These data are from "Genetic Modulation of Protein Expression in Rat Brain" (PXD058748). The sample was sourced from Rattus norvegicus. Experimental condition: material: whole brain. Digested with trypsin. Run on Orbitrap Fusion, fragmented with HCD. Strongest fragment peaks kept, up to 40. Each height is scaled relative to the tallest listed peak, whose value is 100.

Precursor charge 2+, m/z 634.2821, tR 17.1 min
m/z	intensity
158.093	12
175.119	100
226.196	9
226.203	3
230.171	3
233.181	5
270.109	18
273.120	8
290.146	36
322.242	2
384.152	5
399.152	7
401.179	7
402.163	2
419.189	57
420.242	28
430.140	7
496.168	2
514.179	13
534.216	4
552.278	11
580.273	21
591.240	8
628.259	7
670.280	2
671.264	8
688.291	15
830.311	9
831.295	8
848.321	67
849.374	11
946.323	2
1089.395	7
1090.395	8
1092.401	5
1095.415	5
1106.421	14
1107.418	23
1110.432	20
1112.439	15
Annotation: {"y1+": 175.119, "y2+": 290.146, "y3+": 419.189, "y4+": 534.216, "y5+": 591.240, "y6+": 688.291, "y7+": 848.321, "b1+": 420.242, "b2+": 580.273, "b5+": 849.374, "y1-NH3+": 158.093, "y2-NH3+": 273.120, "y3-H2O+": 401.179, "y3-NH3+": 402.163, "y6-H2O+": 670.280, "y6-NH3+": 671.264, "y7-H2O+": 830.311, "y7-NH3+": 831.295, "a2+": 552.278, "int PGD": 270.109, "int PGDE": 399.152, "int C(cam)PGD": 430.140, "int PGDED": 514.179}
Leading candidate: (tmtpro)-DC(cam)PGDEDR
Confidence: 99%
Calculated mass: 1266.5471 Da; Bonds covered: 7 of 7; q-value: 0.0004; Protein: Coiled-coil domain-containing protein 22 (Ccdc22, P86182); Location: 221-228; Neutral mass: 1266.550 Da; Order not shown by the fragments: none